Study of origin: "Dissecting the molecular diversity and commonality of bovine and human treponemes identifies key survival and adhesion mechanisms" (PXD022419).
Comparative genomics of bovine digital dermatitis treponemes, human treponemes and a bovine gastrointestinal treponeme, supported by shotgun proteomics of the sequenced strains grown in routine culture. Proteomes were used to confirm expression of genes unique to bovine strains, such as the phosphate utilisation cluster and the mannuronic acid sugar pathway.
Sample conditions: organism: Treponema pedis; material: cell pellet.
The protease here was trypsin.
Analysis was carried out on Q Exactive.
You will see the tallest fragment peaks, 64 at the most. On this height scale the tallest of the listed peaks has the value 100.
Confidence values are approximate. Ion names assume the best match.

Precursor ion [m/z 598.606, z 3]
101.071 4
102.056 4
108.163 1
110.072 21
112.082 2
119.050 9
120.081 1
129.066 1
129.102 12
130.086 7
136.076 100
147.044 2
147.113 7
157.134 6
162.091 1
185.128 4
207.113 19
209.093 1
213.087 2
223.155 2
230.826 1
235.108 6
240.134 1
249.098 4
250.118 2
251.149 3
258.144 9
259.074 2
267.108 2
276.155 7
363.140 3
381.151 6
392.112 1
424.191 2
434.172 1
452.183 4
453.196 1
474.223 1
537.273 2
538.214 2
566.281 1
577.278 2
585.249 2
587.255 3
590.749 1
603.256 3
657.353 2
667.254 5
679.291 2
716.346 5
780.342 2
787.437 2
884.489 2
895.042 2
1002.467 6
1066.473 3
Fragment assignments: y1 +K 147.113; y2 +E 276.155; y4 +M[Oxidation]D 538.214; y5 +E 667.254; y6 +I 780.342; y9 +GTQ 1066.473; b2 +YA 235.108; y1-H2O 129.102; y1-NH3 130.086; y2-H2O 258.144; y6-CH4SO 716.346; y9-CH4SO 1002.467; a2 207.113; internal HL-CO 223.155; internal EH-H2O 249.098; internal HL 251.149; internal EH 267.108; internal NEH-H2O 363.140; internal NEH 381.151; internal EM[Oxidation]D 392.112; imm(Q) 101.071; imm(E) 102.056; imm(H) 110.072; imm(Y) 136.076
ID: YANEHLGTQIEM[Oxidation]DEK
Confidence: 99%
Lower-ranked matches: -
Chemical formula: C75H116N20O29S; Monoisotopic mass: 1792.7938 Da; Intensity explained: 77%; Precursor neutral mass: 1792.796 Da